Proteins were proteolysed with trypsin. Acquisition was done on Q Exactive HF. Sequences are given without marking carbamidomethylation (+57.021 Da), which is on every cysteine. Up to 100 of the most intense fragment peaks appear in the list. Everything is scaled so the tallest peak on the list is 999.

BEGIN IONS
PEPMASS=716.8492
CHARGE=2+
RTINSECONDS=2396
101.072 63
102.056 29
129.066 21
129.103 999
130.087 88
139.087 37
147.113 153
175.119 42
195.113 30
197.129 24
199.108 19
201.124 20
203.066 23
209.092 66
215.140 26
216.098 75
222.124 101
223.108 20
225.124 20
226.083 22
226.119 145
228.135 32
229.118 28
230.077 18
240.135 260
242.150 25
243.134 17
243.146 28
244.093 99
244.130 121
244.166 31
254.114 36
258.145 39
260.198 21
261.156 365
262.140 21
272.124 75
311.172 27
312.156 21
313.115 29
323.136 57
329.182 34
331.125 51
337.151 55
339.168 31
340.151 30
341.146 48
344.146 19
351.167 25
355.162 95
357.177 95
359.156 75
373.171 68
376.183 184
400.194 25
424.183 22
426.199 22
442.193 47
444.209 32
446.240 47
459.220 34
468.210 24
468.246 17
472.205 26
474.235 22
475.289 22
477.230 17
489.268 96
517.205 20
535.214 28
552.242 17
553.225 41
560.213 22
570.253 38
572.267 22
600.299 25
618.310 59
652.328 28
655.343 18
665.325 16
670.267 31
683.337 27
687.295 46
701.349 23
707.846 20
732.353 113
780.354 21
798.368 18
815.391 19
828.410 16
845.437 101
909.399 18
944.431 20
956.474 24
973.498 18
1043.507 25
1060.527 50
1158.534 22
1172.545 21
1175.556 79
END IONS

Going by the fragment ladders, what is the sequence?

The uncharged mass of the precursor at m/z 716.8492 (2+) is 1431.684 Da.

y series | from C-terminus | start H2O + H+ (19.018):
y1 147.113: +128.095 = K
y2 261.156: +114.043 = N
y3 376.183: +115.027 = D
y4 489.268: +113.085 = L/I
y5 618.310: +129.042 = E
y6 732.353: +114.043 = N
y7 845.437: +113.084 = L/I
y8 973.498: +128.061 = Q
y9 1060.527: +87.029 = S
y10 1175.556: +115.029 = D
From the last y ion to the whole peptide (MH+): 257.14 = a gap that could be A + W, or E + K, or R + T

b fragments, read from the N-terminus, starting with one proton (1.007):
b2 258.145: +257.138 = a gap that could be E + K, or R + T
b3 373.171: +115.026 = D
b ion 701.349: +328.178 = residues not identified by this step
b ion 815.391: +114.042 = N
b ion 944.431: +129.040 = E
b ion 1172.545: +228.114 = a gap that could be D + L/I, or E + V
The gap from the last b ion to the whole peptide (MH+, less water) is 242.14, which corresponds to a gap that could be E + L/I, or K + N

These singly charged ions give only part of the sequence: {257.138}DSQLNELDNK. L = Leu or Ile.

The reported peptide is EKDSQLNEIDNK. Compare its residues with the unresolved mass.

257.138: EK, 257.138 by calculation
The peptide's calculated mass is 1431.684 Da.

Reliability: almost certain, 99%
Peak identities: 101.072 immonium Q; 102.056 a1+; 129.103 y1-H2O+; 130.087 y1-NH3+; 147.113 y1+; 201.124 internal ID-CO; 203.066 internal DS; 215.140 internal EI-CO; 216.098 internal SQ; 225.124 internal EI-H2O; 226.083 internal NE-H2O; 228.135 internal LN; 229.118 internal ID; 230.077 internal DN; 240.135 b2-H2O+; 242.150 internal QL; 243.134 internal EI; 243.146 y2-H2O+; 244.093 internal NE; 244.130 y2-NH3+; 258.145 b2+; 261.156 y2+; 311.172 internal SQL-H2O; 313.115 internal DSQ-H2O; 329.182 internal SQL; 331.125 internal DSQ; 339.168 internal LNE-H2O; 355.162 b3-H2O+; 357.177 internal LNE; 359.156 y3-NH3+; 373.171 b3+; 376.183 y3+; 442.193 b4-H2O+; 444.209 internal DSQL; 459.220 internal KDSQ; 472.205 internal NEID; 489.268 y4+; 570.253 b5-H2O+; 600.299 y5-H2O+; 618.310 y5+; 652.328 y11++; 683.337 b6-H2O+; 701.349 b6+; 707.846 precursor-H2O++; 732.353 y6+; 798.368 b7-NH3+; 815.391 b7+; 828.410 y7-NH3+; 845.437 y7+; 944.431 b8+; 956.474 y8-NH3+; 973.498 y8+; 1043.507 y9-NH3+; 1060.527 y9+; 1158.534 y10-NH3+; 1172.545 b10+; 1175.556 y10+